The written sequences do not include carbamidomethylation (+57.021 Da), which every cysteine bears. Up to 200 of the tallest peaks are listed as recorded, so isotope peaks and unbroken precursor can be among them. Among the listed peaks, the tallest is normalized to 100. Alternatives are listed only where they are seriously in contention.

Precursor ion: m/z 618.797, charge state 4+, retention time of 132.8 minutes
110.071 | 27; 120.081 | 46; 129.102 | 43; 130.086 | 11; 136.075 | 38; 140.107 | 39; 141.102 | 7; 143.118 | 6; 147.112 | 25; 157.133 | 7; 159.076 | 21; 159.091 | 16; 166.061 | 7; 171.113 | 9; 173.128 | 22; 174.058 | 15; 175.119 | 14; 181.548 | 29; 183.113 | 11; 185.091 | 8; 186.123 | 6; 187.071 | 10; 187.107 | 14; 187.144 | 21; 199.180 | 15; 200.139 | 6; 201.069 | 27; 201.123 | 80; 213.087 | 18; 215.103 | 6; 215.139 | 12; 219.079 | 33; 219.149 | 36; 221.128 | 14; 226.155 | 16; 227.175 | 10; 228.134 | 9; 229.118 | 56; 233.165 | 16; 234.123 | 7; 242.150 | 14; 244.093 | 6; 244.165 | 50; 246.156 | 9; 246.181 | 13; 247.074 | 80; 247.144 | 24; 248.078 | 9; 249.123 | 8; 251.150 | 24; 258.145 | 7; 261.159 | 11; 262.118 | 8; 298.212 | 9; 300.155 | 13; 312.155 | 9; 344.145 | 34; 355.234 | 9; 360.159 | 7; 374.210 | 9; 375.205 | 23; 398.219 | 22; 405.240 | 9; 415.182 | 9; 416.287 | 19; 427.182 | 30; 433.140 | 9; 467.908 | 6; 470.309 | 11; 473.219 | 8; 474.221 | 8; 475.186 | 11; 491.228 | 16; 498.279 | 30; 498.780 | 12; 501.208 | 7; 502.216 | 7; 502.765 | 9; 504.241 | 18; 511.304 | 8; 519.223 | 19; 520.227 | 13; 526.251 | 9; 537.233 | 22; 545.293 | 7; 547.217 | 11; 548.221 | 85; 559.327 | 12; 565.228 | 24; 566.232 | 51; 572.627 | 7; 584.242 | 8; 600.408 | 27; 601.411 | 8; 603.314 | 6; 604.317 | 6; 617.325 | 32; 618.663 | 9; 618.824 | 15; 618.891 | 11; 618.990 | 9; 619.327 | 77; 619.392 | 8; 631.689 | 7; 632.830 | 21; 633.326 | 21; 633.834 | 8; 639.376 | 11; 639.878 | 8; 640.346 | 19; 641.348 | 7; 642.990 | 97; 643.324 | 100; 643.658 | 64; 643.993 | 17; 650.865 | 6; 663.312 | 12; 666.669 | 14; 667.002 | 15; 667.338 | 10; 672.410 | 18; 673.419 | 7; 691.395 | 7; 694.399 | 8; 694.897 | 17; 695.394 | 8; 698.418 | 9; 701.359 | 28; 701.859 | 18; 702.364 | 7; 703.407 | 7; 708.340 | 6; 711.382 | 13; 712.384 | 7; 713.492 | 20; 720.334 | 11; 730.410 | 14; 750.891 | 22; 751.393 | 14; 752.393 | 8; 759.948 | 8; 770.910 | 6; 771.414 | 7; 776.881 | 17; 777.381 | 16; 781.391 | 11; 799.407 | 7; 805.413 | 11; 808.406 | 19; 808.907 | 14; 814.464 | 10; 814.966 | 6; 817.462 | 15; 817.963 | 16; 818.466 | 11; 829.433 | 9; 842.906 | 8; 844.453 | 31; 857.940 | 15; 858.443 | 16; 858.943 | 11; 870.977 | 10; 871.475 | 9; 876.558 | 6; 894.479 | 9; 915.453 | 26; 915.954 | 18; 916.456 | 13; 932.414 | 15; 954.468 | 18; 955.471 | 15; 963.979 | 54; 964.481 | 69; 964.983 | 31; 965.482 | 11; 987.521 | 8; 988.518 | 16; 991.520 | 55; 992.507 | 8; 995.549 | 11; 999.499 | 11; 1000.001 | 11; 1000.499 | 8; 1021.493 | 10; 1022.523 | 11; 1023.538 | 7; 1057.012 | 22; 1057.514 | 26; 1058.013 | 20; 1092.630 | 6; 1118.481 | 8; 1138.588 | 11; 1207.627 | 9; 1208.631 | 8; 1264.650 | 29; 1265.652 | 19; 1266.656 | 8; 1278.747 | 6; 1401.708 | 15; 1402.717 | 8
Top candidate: MDIDAPDVDVHGPDWHLK[Propionyl]MPK (confidence 0.90)
Mods: propionylation on K18 | Chemical formula: C110H166N28O33S2 | Theoretical neutral mass: 2471.1614 Da | Explained intensity: 43% | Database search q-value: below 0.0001 | Protein's organism: Homo sapiens | Residues the ladder does not order: M1-D2, P13-D14
Annotation: 110.071 immonium H, 129.102 y1-H2O, 130.086 y1-NH3, 147.112 y1, 159.091 immonium W, 219.079 a2, 226.155 y2-H2O, 244.165 y2, 247.074 b2, 248.078 b2 isotope, 300.155 internal IDA, 312.155 internal PDV, 344.145 internal DID, 360.159 b3, 375.205 y3, 405.240 y6(2+), 415.182 internal DIDA, 427.182 internal PDVD, 467.908 y11(3+), 475.186 b4, 498.279 y7(2+), 498.780 y7(2+) isotope, 526.251 internal PDVDV, 559.327 y4, 604.317 y9(2+), 632.830 y10(2+), 633.326 y10(2+) isotope, 642.990 y16(3+), 643.324 y16(3+) isotope, 643.658 y16(3+) 2nd isotope, 643.993 y16(3+) 3rd isotope, 663.312 internal PDVDVH, 666.669 y17(3+), 667.002 y17(3+) isotope, 667.338 y17(3+) 2nd isotope, 672.410 y5, 673.419 y5 isotope, 701.359 y11(2+), 701.859 y11(2+) isotope, 702.364 y11(2+) 2nd isotope, 750.891 y12(2+), 751.393 y12(2+) isotope, 799.407 y13-H2O(2+), 808.406 y13(2+), 808.907 y13(2+) isotope, 857.940 y14(2+), 858.443 y14(2+) isotope, 858.943 y14(2+) 2nd isotope, 915.453 y15(2+), 915.954 y15(2+) isotope, 916.456 y15(2+) 2nd isotope, 963.979 y16(2+), 964.481 y16(2+) isotope, 964.983 y16(2+) 2nd isotope, 965.482 y16(2+) 3rd isotope, 995.549 y7, 999.499 y17(2+), 1000.001 y17(2+) isotope, 1000.499 y17(2+) 2nd isotope, 1057.012 y18(2+), 1057.514 y18(2+) isotope, 1058.013 y18(2+) 2nd isotope, 1207.627 y9, 1208.631 y9 isotope, 1264.650 y10, 1265.652 y10 isotope, 1266.656 y10 2nd isotope, 1401.708 y11, 1402.717 y11 isotope

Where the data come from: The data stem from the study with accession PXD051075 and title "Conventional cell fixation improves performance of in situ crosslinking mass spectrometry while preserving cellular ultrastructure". Species in the dataset: Escherichia coli and Homo sapiens. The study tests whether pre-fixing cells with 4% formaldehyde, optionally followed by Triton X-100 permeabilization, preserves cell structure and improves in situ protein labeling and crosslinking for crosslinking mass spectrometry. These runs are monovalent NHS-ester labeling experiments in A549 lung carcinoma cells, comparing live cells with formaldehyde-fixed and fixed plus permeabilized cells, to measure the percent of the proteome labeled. Recorded for this sample: strain: A549; material: cells; treatment: 4% formaldehyde fixation; dose: 1 mM labeling reagent; time: 30 min labeling; medium: Ham's F-12K with 10% FBS. Digestion was done with trypsin. Fragmentation by HCD; spectra measured on Orbitrap Eclipse.